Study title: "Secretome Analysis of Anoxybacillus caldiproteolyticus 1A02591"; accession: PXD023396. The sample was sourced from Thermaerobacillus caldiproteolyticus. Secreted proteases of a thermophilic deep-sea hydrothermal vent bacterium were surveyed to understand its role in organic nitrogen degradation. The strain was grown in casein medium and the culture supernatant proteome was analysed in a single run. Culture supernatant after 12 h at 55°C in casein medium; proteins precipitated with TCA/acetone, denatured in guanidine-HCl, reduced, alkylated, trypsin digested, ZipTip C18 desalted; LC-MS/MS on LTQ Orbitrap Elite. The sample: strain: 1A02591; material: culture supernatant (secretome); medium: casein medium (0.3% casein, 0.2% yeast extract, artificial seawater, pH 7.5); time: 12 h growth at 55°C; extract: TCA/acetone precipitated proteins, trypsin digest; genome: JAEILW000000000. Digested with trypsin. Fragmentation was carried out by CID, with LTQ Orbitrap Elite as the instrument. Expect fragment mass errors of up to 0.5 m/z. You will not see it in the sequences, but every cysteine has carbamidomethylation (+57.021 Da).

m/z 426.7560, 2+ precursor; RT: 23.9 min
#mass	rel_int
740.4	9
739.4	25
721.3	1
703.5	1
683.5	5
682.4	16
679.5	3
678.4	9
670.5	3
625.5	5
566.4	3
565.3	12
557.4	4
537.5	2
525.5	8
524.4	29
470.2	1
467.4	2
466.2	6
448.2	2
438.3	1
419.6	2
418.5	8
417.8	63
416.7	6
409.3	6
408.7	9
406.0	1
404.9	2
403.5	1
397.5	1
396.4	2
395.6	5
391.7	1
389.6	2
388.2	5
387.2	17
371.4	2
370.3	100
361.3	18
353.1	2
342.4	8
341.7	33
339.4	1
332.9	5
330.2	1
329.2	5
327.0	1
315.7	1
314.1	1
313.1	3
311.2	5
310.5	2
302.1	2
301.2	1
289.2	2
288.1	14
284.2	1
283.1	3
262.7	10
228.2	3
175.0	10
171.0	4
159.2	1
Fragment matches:
mz,ion
175.0,y1
288.1,y2
387.2,y3
524.4,y4
262.7,y4²⁺
625.5,y5
313.1,y5²⁺
682.4,y6
341.7,y6²⁺
739.4,y7
370.3,y7²⁺
171.0,b2
228.2,b3
329.2,b4
466.2,b5
565.3,b6
678.4,b7
361.3,y7-H2O²⁺
311.2,b4-H2O
448.2,b5-H2O
417.8,precursor-H2O²⁺
388.2,y3 iso1
467.4,b5 iso1
525.5,y4 iso1
566.4,b6 iso1
679.5,b7 iso1
683.5,y6 iso1
740.4,y7 iso1
Top candidate: IGGTHVIR (confidence 99%)
Modifications: none | Molecular formula: C37H65N13O10 | Theoretical neutral mass: 851.4977 Da | Mass error: -0.3 ppm | Order not fixed by the main ion series: none